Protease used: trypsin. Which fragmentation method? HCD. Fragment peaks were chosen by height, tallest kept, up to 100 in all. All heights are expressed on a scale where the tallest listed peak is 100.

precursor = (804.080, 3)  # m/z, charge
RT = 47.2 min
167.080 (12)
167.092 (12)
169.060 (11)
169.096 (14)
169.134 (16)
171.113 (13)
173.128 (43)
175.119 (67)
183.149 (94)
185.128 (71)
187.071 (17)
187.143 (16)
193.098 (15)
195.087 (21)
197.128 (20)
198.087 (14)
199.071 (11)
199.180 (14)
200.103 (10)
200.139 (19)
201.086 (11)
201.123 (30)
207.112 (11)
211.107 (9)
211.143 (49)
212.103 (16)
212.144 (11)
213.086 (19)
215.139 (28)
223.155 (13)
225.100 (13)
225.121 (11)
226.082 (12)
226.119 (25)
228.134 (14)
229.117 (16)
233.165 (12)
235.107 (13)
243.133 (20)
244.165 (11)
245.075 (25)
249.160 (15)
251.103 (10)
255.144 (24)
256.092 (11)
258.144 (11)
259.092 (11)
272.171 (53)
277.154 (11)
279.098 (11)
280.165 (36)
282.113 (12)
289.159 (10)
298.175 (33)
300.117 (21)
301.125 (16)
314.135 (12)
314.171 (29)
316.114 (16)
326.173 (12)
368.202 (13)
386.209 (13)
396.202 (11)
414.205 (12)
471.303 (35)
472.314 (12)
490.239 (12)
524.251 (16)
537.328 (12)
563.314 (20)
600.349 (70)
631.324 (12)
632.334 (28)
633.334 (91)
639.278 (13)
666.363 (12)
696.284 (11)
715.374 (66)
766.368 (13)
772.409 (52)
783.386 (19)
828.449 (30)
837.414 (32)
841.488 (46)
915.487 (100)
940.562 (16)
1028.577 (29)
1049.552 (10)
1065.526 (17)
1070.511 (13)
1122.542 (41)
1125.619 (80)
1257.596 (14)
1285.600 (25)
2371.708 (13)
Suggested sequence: AIELHGSELDGYPLSIDEAKPR [99%]
PTMs: none | Formula: C106H168N28O36 | Share of listed intensity explained: 40% | Precursor neutral mass: 2409.218 Da | Stretches of unproven order: A1-I2, L4-E8, L9-D10, A19-K20
Fragment matches: y1 175.119, y2 272.171, y4 471.303, y5 600.349, y6 715.374, y7 828.449, y8 915.487, y9 1028.577, y10 1125.619, y10(2+) 563.314, b2 185.128, b3 314.171, b8 837.414, b10 1065.526, b11 1122.542, b12 1285.600, y2-NH3 255.144, b10-H2O(2+) 524.251, int PLS-H2O 280.165, int PLS 298.175, int DEA 316.114